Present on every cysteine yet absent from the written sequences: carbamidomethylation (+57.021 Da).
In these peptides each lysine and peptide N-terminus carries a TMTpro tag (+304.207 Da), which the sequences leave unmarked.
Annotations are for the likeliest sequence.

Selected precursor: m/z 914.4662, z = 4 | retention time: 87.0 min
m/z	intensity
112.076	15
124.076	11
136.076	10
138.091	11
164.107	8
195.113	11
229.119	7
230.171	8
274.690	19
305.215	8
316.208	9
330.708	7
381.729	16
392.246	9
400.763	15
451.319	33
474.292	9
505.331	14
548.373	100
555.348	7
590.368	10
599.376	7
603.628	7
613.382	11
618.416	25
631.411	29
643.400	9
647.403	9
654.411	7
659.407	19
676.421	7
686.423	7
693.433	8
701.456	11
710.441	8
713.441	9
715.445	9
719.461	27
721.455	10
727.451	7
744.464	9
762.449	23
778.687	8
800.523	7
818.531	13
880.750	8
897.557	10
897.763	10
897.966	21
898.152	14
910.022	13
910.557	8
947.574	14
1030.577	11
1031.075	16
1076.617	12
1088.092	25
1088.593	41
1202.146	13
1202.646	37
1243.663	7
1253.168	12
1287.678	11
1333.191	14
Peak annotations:
int. VE 229.12
y2^2+ 274.69
tag ion 305.22
y3-98^2+ 316.21
y4-98^2+ 381.73
b1 392.25
y1 451.32
b2 505.33
y2 548.37
b3 618.42
y3-98 631.41
b4-18 701.46
b4 719.46
y4-98 762.45
b5-18 800.52
b5 818.53
b6 947.57
b15^2+ 1030.58
b15^2+ isotope 1031.08
b7 1076.62
b16^2+ 1088.09
b16^2+ isotope 1088.59
b18^2+ 1202.15
b19-18^2+ 1243.66
Possible identities: {"SIITVEELTEIERLEDLDTCMMT[Phospho]PK": "90%"}
Mods: phosphorylation on T23
Elemental formula: C141[13C]14H263N32[15N]4O55PS3
Precursor mass error: +5.9 ppm
Bond coverage: 12 of 24
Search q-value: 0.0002
From protein: F-actin-uncapping protein LRRC16A (CARMIL1, Q5VZK9)
Protein's organism: Homo sapiens
Observed mass: 3653.836 Da

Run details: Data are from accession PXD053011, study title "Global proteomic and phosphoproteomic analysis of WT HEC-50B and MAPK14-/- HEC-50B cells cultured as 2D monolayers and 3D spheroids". Material from Homo sapiens was analysed. Conditions of this sample: strain: HEC-50B; material: cells; time: 12 days culture; extract: phosphopeptides (Fe-NTA enrichment); mixed conditions: wild type and MAPK14 knockout, 2D monolayer and 3D spheroid; fraction: 1. Cleavage enzyme: trypsin. The spectra come from Orbitrap Exploris 480, and fragmentation was by HCD.